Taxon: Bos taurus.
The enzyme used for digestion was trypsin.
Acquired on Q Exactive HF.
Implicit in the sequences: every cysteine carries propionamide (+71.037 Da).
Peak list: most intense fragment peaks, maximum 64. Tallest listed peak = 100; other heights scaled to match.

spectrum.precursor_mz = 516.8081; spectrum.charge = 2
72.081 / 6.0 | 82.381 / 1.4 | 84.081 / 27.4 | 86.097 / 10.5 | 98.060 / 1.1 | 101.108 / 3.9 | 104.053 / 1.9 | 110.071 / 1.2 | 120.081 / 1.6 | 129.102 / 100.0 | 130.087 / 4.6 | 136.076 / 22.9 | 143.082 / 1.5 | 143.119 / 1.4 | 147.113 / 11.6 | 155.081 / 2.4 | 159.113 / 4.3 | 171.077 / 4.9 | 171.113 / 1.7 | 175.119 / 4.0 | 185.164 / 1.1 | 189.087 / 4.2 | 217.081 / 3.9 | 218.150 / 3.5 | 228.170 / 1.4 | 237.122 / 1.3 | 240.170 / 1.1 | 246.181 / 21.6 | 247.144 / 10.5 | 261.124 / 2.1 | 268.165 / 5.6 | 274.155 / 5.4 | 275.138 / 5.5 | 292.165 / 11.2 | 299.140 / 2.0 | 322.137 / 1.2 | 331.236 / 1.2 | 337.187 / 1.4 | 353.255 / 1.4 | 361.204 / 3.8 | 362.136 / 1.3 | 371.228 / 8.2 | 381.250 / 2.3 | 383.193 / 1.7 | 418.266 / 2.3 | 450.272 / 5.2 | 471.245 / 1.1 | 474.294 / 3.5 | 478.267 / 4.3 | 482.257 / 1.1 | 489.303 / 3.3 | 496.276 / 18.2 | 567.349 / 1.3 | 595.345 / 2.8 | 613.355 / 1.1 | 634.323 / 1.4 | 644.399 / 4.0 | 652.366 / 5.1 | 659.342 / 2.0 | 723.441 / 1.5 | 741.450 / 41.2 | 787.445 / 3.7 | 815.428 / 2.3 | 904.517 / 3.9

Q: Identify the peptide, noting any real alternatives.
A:
1. KYPGILDVK (prob. 99%)

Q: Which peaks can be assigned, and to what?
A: immonium V at 72.081; immonium K-NH3 at 84.081; immonium L/I at 86.097; a_1 at 101.108; y_1-H2O at 129.102; y_1-NH3 at 130.087; immonium Y at 136.076; internal-GI-CO at 143.119; y_1 at 147.113; internal-PG at 155.081; internal-GI at 171.113; y_2-H2O at 228.170; y_2 at 246.181; internal-YP at 261.124; internal-PGI at 268.165; b_2-H2O at 274.155; b_2-NH3 at 275.138; b_2 at 292.165; y_3 at 361.204; y_7(2+) at 371.228; internal-PGIL at 381.250; y_4 at 474.294; internal-PGILD at 496.276; internal-PGILDV at 595.345; y_6 at 644.399; y_7-H2O at 723.441; y_7 at 741.450; y_8 at 904.517

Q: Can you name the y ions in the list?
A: y1, y2, y3, y4, y6, y7 and y8.

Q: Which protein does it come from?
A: Arylacetamide deacetylase (AADAC, Q0P5B7), residues 310 to 318.